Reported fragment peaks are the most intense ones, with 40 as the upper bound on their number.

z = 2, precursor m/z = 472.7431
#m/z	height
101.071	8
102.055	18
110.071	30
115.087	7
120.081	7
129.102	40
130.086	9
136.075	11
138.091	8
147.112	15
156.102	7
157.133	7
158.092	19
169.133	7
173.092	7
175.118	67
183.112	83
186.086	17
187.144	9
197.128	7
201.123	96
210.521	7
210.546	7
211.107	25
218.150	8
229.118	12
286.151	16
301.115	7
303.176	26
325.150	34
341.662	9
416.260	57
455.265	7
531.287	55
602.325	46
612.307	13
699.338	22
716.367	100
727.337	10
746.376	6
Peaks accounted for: {"175.12": "y1 +R", "303.18": "y2 +Q", "416.26": "y3 +I", "531.29": "y4 +D", "602.33": "y5 +A", "716.37": "y6 +N", "229.12": "b2 +EV", "158.09": "y1-NH3", "286.15": "y2-NH3", "699.34": "y6-NH3", "211.11": "b2-H2O", "325.15": "b3-H2O", "102.06": "a1", "201.12": "a2", "186.09": "internal NA", "301.12": "internal NAD", "101.07": "imm(Q)"}
Likeliest peptide: EVNADIQR
Conf.: high
Modifications: none; Formula: C38H65N13O15; Error: -0.7 ppm; Explained intensity: 66%; Cleavages seen: 6 of 7; Neutral mass: 943.472 Da; Residues the ladder does not order: E1-V2

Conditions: Protein digestion was performed with trypsin. Source instrument: Q Exactive HF.